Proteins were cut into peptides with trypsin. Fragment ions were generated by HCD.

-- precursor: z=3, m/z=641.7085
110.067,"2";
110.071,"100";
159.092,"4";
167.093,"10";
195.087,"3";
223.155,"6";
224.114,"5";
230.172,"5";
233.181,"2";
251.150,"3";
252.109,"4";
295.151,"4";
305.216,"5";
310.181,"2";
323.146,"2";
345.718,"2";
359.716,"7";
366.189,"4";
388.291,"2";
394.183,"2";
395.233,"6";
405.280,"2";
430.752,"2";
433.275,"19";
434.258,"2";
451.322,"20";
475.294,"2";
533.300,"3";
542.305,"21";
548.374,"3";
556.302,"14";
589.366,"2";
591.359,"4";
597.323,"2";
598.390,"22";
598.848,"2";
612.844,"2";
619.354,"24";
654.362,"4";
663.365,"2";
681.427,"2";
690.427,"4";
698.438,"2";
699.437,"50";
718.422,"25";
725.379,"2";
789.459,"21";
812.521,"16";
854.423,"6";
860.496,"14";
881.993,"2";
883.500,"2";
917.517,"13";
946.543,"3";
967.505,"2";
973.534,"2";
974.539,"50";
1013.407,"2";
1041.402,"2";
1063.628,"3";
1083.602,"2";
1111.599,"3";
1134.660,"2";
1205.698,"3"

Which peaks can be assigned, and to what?
110.071 [immonium H] | 159.092 [immonium W] | 167.093 [internal GH-CO] | 195.087 [internal GH] | 223.155 [internal HI-CO] | 251.150 [internal HI] | 252.109 [internal GGH] | 305.216 [cleaved tag] | 323.146 [internal AGGH] | 405.280 [a1] | 433.275 [b1] | 451.322 [y1] | 475.294 [y5^2] | 556.302 [b8^2] | 591.359 [a2] | 598.390 [y2] | 612.844 [b9^2] | 619.354 [b2] | 654.362 [b10-H2O^2] | 663.365 [b10^2] | 681.427 [y3-H2O] | 690.427 [a3] | 699.437 [y3] | 718.422 [b3] | 789.459 [b4] | 812.521 [y4] | 860.496 [b5] | 917.517 [b6] | 946.543 [a7] | 974.539 [b7] | 1063.628 [y7] | 1083.602 [a8] | 1111.599 [b8] | 1134.660 [y8] | 1205.698 [y9]

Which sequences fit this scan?
(tmtpro)-QWVAAGGHITFK(tmtpro) - 99%

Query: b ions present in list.
b1, b2, b3, b4, b5, b6, b7, b8, b9 and b10.

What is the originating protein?
RNA-binding protein 12 (RBM12, Q9NTZ6), residues 381 to 392.